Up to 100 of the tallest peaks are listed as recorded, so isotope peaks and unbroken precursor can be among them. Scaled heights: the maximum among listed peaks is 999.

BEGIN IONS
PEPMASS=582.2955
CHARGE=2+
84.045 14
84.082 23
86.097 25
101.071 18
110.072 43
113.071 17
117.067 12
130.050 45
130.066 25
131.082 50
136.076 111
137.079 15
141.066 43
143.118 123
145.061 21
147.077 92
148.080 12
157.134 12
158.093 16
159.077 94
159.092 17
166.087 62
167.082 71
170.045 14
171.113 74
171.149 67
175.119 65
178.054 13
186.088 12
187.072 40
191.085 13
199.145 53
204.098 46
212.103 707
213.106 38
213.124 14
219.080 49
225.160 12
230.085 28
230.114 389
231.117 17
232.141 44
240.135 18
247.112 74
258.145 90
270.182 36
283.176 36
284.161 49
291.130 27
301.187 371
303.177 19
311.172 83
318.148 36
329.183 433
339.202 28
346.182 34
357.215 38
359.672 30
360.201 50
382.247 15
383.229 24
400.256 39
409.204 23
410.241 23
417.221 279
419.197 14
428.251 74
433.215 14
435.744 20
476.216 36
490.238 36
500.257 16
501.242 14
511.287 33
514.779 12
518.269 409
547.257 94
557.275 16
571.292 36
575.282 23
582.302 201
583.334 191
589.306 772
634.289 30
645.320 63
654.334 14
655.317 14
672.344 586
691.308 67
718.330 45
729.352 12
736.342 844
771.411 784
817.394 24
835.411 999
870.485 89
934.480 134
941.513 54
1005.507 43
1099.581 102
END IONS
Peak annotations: 175.119 y1 +R, 232.141 y2 +G, 303.177 y3 +A, 360.201 y4 +G, 417.221 y5 +G, 518.269 y6 +T, 589.306 y7 +A, 736.342 y8 +M[Oxidation], 835.411 y9 +V, 934.480 y10 +V, 1005.507 y11 +A, 159.077 b2 +AS, 230.114 b3 +A, 329.183 b4 +V, 428.251 b5 +V, 575.282 b6 +M[Oxidation], 158.093 y1-17, 500.257 y6-18, 501.242 y6-17, 571.292 y7-18, 672.344 y8-64, 718.330 y8-18, 359.672 y8-18(2+), 771.411 y9-64, 817.394 y9-18, 409.204 y9-18(2+), 870.485 y10-64, 941.513 y11-64, 141.066 b2-18, 212.103 b3-18, 311.172 b4-18, 410.241 b5-18, 511.287 b6-64, 557.275 b6-18, 131.082 a2, 301.187 a4, 400.256 a5, 143.118 internal AV-28, 171.113 internal AV, 171.149 internal VV-28, 186.088 internal GGA, 191.085 internal M[Oxidation]A-28, 199.145 internal VV, 219.080 internal M[Oxidation]A, 240.135 internal SAV-18, 247.112 internal VM[Oxidation], 258.145 internal SAV, 270.182 internal AVV, 318.148 internal VM[Oxidation]A, 346.182 internal VVM[Oxidation], 357.215 internal SAVV, 419.197 internal VM[Oxidation]AT, 213.106 b3-18 isotope, 231.117 b3 isotope
Best candidate: ASAVVM[Oxidation]ATGGAGR [99%]
PTMs: oxidation on M6
Formula: C46H82N16O17S
Calculated mass: 1162.5765 Da
Mass error: -0.0 ppm
Matched intensity: 82%
Bonds covered: 11 of 12
From protein: Fumarate reductase flavoprotein subunit (frdA, A0A7H8U9Y7)
Taxon: Enterobacter cloacae

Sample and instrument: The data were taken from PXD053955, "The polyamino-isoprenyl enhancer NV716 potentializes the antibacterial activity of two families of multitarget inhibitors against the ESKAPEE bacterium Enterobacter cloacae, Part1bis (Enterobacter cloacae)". Origin (species): Enterobacter cloacae. Experimental condition: strain: ATCC 23355; material: cell lysate; extract: streptavidin enrichment of click-labelled proteins. Peptides were produced with trypsin as the protease. MS/MS acquired on Q Exactive Plus. Charge deconvolution was applied to those fragments whose charge was readable.